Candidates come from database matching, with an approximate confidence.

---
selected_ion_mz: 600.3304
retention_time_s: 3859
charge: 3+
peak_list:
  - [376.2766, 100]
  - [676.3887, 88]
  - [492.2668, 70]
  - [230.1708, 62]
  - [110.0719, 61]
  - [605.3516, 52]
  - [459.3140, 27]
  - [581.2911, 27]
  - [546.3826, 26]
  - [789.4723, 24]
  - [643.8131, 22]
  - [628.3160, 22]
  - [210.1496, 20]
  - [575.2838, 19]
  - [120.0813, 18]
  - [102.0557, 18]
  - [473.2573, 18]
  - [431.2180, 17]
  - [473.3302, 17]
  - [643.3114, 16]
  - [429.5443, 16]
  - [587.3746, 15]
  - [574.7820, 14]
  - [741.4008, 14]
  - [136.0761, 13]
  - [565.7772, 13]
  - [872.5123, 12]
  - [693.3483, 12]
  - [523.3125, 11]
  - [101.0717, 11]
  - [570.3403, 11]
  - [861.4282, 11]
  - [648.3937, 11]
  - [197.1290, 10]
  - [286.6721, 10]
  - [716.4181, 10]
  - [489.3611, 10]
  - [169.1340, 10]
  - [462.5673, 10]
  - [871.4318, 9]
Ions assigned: y1 +K[TMT6plex] 376.2766, y2 +M[Oxidation] 523.3125, b2 +[TMT6plex]-FD 492.2668, b3 +L 605.3516, b4 +A 676.3887, b5 +L 789.4723, y2-CH4SO 459.3140, y3-CH4SO 587.3746, y4-CH4SO 716.4181, b6-H2O 872.5123, a4 648.3937, immonium Q 101.0717, immonium E 102.0557, immonium F 120.0813, intact tag 230.1708
Peptide call: [TMT6plex]-FDLALTEEQM[Oxidation]K[TMT6plex]
Confidence: near certain
PTMs: a TMT 6/10/11-plex tag on the N-terminus, oxidation on M10 and a TMT 6/10/11-plex tag on K11
Elemental formula: C74[13C]8H133N15[15N]2O25S
Monoisotopic mass: 1797.9588 Da
Share of listed intensity explained: 55%
Cleavages seen: 6 of 10
Organism: Mus musculus

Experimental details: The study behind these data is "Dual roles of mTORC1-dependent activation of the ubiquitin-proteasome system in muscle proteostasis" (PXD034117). The sample comes from Mus musculus. Sample conditions: material: skeletal muscle. Proteins were cut into peptides with trypsin. Source instrument: Q Exactive HF.